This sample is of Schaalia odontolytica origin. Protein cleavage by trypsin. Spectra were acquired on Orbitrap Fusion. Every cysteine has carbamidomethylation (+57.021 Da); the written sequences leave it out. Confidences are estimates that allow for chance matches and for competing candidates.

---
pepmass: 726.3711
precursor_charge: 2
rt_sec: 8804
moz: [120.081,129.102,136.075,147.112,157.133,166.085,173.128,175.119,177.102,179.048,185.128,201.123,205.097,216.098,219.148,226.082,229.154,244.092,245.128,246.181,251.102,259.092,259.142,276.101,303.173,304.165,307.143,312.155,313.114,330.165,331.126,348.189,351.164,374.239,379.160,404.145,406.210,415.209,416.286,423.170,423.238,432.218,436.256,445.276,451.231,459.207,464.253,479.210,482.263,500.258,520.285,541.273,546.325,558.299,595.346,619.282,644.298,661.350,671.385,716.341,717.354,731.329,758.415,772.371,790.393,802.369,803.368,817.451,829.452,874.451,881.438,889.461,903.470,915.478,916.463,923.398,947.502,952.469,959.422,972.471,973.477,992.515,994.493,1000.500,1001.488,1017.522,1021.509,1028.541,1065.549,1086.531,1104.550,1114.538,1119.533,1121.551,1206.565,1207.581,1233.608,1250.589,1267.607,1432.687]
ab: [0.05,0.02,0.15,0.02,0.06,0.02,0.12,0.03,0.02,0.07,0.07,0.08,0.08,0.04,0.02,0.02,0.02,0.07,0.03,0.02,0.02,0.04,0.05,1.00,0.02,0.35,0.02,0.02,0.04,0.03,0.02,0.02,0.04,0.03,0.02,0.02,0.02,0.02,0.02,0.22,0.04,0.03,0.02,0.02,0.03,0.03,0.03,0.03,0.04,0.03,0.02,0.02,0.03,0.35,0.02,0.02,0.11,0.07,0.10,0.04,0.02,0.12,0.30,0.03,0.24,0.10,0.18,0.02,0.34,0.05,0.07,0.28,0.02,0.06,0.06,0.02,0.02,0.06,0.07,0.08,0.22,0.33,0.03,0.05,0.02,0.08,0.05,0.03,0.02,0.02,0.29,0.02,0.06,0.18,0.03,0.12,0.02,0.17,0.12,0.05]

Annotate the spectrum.
147.112 y1 | 246.181 y2 | 374.239 y4 | 445.276 y5 | 546.325 y6 | 661.350 y7 | 790.393 y8 | 889.461 y9 | 1017.522 y10 | 1104.550 y11 | 1267.607 y12 | 185.128 b2 | 348.189 b3 | 1206.565 b12 | 129.102 y1-H2O | 229.154 y2-NH3 | 1000.500 y10-NH3 | 500.258 y10-H2O(2+) | 1086.531 y11-H2O | 1250.589 y12-NH3 | 157.133 a2 | 379.160 YSQ internal | 136.075 immonium Y

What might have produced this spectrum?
{"ALYSQVEDTAGAVK": "99%"}

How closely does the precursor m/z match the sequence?
Expected m/z 726.3725; deviation -1.9 ppm.

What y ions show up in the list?
y1, y2, y4, y5, y6, y7, y8, y9, y10, y11 and y12.